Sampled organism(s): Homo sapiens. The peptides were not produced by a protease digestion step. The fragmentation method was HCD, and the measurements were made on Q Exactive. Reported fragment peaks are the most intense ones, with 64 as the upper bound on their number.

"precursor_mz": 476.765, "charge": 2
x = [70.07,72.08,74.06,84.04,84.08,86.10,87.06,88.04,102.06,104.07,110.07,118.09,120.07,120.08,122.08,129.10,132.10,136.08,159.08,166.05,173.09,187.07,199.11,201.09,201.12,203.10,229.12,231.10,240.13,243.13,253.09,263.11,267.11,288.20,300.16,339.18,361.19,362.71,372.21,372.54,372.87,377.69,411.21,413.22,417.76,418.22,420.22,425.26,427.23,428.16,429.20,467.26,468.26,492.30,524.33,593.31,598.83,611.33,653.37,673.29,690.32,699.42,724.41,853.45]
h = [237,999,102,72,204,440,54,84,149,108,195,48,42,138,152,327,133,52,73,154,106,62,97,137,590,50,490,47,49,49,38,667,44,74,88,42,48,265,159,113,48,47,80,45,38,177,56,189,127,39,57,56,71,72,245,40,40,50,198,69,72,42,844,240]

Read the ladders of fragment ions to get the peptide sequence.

The 2+ precursor at m/z 476.765 corresponds to a neutral mass of 951.515 Da.

y ladder (C-terminus first), start = water + proton (19.018):
y1 132.10: +113.08 = L/I
y2 288.20: +156.10 = R
y3 425.26: +137.06 = H
y4 524.33: +99.07 = V
y5 653.37: +129.04 = E
y6 724.41: +71.04 = A
y7 853.45: +129.04 = E
What remains between the final y ion and the whole peptide (MH+)? 99.07 = V

From the N-terminus, the b series, with one proton (1.007) as its origin:
b2 229.12: +228.11 = tentatively D + L/I, or E + V, or M + P, order unknown
b3 300.16: +71.04 = A
b4 429.20: +129.04 = E

VEAEVHRL, calculated mass 951.514 Da, is the peptide that was matched. The mass differences alone cannot distinguish L from I.

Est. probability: 99%
Annotated peaks:
immonium V	72.08
y6	724.41
a2	201.12
b2	229.12
immonium L/I	86.10
y6^2	362.71
y4	524.33
y7	853.45
y5	653.37
immonium H	110.07
y3	425.26
y7-18^2	418.22
immonium E	102.06
int. EA	201.09
y1	132.10
y7^2	427.23
int. EA-28	173.09
b3	300.16
b7^2	411.21
y2	288.20
immonium E-18	84.04
b4	429.20